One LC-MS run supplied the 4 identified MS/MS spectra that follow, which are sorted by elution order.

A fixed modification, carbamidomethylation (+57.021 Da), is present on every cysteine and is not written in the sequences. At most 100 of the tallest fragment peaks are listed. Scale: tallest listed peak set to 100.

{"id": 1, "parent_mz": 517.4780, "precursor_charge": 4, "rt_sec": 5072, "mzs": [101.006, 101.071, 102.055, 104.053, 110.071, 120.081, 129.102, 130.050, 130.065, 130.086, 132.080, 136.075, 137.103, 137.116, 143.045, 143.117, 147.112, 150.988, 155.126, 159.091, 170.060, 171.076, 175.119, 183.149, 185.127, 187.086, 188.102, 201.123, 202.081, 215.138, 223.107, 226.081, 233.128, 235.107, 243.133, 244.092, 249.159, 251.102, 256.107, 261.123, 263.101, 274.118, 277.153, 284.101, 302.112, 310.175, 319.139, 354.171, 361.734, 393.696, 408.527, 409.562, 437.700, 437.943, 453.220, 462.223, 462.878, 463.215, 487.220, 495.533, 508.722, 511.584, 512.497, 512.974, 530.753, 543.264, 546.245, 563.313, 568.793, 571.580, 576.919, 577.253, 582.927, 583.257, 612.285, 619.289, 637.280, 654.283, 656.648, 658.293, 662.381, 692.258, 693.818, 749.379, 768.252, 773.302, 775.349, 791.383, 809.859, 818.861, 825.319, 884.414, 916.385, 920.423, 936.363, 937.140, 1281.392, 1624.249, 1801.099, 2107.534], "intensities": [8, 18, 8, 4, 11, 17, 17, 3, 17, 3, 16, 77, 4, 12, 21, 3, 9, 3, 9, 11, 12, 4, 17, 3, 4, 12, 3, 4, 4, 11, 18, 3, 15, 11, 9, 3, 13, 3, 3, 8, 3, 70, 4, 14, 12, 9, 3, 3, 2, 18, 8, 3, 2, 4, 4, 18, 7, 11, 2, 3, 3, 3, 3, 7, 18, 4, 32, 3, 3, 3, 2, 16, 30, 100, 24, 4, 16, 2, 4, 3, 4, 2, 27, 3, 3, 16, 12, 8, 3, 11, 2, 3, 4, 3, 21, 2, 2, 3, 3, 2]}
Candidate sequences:
- DWQSYYYHHPQDRDR with an M+1 precursor (prob. 90%)
Matched peaks:
101.071,Q immonium
110.071,H immonium
136.075,Y immonium
159.091,W immonium
175.119,y1+
274.118,a2+
284.101,b2-H2O+
302.112,b2+
354.171,y8+++
393.696,y6++
408.527,y9+++
453.220,y7-H2O++
462.223,y7++
462.878,y10+++
463.215,y10+++ isotope
512.974,prec-NH3++++
530.753,y8++
543.264,y4-H2O+
546.245,y12+++
612.285,y9++
693.818,y10++
775.349,y11++
809.859,y12-H2O++
818.861,y12++
825.319,b6-H2O+

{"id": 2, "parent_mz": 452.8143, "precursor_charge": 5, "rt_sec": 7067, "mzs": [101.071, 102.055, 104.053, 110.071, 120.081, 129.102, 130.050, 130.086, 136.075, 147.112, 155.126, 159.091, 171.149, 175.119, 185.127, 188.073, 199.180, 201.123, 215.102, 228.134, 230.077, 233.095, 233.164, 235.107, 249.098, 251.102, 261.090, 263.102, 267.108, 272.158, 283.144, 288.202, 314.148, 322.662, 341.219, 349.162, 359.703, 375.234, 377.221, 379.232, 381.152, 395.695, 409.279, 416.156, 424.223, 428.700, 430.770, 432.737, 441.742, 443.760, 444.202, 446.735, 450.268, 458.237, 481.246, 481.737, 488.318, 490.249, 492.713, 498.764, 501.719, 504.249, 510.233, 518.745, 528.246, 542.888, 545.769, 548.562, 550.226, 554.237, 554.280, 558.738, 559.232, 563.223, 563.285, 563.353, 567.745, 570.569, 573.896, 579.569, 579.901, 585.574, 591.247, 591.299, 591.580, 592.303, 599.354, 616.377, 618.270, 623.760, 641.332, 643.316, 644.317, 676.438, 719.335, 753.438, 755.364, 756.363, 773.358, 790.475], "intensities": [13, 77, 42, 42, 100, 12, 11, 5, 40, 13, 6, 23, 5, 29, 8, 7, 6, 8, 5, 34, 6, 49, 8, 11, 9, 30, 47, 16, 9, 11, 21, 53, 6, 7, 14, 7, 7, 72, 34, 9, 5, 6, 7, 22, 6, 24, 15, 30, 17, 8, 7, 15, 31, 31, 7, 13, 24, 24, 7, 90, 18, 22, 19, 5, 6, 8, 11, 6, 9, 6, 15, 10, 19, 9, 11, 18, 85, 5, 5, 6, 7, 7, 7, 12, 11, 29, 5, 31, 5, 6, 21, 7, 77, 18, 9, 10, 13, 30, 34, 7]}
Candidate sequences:
- DYHFKVDNDENEHQLSLR with an M+1 precursor (prob. 90%)
Matched peaks:
101.071,Q immonium
102.055,E immonium
110.071,H immonium
120.081,F immonium
136.075,Y immonium
175.119,y1+
201.123,internal LS
215.102,internal VD
230.077,internal DN
249.098,internal EH-H2O
251.102,a2+
261.090,b2-H2O+
267.108,internal EH
288.202,y2+
375.234,y3+
377.221,y6++
381.152,internal NEH
395.695,b6++
416.156,b3+
432.737,y7-H2O++
441.742,y7++
444.202,b7-H2O++
488.318,y4+
490.249,y8-NH3++
498.764,y8++
501.719,b8-NH3++
510.233,b8++
548.562,b13+++
554.280,y9-H2O++
558.738,b9-H2O++
559.232,b9-NH3++
563.223,b4+
563.285,y9++
567.745,b9++
591.247,b14+++
591.580,b14+++ isotope
599.354,y5-NH3+
616.377,y5+
753.438,y6+
773.358,b6-NH3+

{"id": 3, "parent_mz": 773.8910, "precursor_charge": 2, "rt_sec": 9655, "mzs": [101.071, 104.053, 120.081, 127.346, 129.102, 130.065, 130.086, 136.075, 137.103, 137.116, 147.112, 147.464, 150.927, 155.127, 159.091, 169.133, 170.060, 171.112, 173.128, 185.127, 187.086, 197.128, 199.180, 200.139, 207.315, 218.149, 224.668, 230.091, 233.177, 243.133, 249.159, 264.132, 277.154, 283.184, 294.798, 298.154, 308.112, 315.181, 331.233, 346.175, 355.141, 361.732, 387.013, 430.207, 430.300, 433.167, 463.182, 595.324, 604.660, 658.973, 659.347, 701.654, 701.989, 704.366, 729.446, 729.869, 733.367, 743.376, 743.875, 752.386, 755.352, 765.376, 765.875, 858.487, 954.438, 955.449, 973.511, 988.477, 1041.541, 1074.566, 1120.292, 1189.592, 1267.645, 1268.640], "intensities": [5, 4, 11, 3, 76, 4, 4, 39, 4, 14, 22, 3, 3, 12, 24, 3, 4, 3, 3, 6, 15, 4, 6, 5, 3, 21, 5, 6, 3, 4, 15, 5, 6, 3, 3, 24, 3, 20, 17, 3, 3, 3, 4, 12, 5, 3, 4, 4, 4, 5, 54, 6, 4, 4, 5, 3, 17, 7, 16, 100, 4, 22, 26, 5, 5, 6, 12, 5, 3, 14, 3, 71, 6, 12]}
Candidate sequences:
- [Carbamyl]-WKDTDEADLVLAK (prob. 99%)
Matched peaks:
129.102,y1-H2O+
130.086,y1-NH3+
147.112,y1+
159.091,W immonium
200.139,y2-H2O+
218.149,y2+
230.091,b1+
331.233,y3+
430.300,y4+
659.347,y12++
729.446,y7+
765.376,prec-NH3++
765.875,prec-NH3++ isotope
858.487,y8+
973.511,y9+
1074.566,y10+
1189.592,y11+

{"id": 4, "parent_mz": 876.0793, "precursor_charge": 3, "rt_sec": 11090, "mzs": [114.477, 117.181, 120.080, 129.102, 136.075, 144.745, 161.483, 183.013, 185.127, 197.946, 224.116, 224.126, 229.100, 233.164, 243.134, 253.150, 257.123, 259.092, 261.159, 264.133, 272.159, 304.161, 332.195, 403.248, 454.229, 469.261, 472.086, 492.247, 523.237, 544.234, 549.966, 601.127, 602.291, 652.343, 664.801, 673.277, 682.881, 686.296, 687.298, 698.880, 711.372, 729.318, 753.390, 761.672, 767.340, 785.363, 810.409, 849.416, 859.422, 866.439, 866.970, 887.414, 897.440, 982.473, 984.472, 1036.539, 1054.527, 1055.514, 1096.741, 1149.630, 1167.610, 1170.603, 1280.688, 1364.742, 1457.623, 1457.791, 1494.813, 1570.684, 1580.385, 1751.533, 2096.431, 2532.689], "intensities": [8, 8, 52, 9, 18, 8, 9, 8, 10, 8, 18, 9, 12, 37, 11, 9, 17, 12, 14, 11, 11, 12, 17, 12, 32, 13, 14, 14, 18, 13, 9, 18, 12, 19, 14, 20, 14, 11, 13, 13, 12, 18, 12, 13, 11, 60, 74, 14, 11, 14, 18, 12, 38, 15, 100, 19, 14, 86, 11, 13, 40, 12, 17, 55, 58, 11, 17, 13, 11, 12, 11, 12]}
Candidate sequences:
- PMFFYVTQGQEEIASSGTSYLNR with an M+1 precursor (prob. 90%)
Matched peaks:
120.080,F immonium
136.075,Y immonium
229.100,b2+
272.159,internal IAS
492.247,internal YVTQ
523.237,b4+
652.343,y5+
686.296,b5+
687.298,b5+ isotope
753.390,y6+
785.363,b6+
810.409,y7+
897.440,y8+
984.472,y9+
1055.514,y10+
1457.623,b12+

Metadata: The material is from Homo sapiens. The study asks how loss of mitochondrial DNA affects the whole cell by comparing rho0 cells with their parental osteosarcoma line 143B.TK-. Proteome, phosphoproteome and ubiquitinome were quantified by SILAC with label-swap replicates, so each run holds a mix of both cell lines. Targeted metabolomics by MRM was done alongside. Sample details: material: cells; strain: 143B.TK- and its rho0 derivative (mixed); method: SILAC labelling, Q Exactive; silac mix: rho0 cells versus parental 143B.TK- cells; fraction: pH 8. The proteins were cleaved with trypsin. Fragmentation: HCD.